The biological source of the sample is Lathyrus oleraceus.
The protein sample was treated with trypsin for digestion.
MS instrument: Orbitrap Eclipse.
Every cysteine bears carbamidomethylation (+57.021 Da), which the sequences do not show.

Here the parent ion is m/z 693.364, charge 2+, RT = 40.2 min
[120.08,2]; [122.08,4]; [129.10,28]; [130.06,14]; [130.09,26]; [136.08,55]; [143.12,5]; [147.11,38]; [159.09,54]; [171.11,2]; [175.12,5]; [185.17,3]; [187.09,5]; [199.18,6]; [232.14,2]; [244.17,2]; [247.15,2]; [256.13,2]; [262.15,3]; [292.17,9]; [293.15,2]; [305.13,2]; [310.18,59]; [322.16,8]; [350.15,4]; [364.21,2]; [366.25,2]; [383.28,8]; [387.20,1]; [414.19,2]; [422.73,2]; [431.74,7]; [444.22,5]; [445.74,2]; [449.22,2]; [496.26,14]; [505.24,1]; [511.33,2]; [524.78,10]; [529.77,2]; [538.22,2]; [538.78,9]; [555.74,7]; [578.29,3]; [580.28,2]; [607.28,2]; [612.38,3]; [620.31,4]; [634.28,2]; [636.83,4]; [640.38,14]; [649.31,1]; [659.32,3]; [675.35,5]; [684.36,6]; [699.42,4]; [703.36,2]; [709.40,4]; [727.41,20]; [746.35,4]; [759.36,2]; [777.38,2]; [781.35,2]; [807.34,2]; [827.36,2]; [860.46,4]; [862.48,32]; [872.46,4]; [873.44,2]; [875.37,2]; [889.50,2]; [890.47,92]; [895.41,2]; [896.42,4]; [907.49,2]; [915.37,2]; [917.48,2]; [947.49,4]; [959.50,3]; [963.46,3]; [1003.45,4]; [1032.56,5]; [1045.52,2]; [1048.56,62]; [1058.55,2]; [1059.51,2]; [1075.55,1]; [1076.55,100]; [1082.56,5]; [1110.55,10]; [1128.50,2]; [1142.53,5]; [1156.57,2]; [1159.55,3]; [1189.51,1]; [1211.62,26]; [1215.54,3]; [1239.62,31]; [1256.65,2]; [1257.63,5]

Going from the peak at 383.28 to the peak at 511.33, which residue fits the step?
Gap: 128.05 | Match: glutamine (Q) | Residue mass: 128.06

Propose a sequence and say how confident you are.
ILRQESYWYK
Probability: 99%
Next best: -

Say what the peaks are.
129.10: y1-H2O; 130.09: y1-NH3; 136.08: immonium Y; 147.11: y1; 159.09: immonium W; 199.18: a2; 292.17: y2-H2O; 293.15: y2-NH3; 310.18: y2; 322.16: int(YW-CO); 350.15: int(YW); 364.21: b6 2+; 366.25: b3-NH3; 383.28: b3; 445.74: b7 2+; 496.26: y3; 511.33: b4; 529.77: b8-H2O 2+; 538.78: b8 2+; 580.28: y8 2+; 612.38: a5; 620.31: b9 2+; 636.83: y9 2+; 640.38: b5; 659.32: y4; 684.36: parent-H2O 2+; 699.42: a6; 709.40: b6-H2O; 727.41: b6; 746.35: y5; 862.48: a7; 872.46: b7-H2O; 873.44: b7-NH3; 890.47: b7; 1003.45: y7; 1048.56: a8; 1058.55: b8-H2O; 1076.55: b8; 1142.53: y8-NH3; 1159.55: y8; 1211.62: a9; 1239.62: b9

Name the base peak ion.
m/z 1076.55: b8, the first 8 residues (ILRQESYW), charge 1+.

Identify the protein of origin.
Uncharacterized protein (KIW84_061780, A0A9D4W584, Pisum sativum), residues 91 to 100.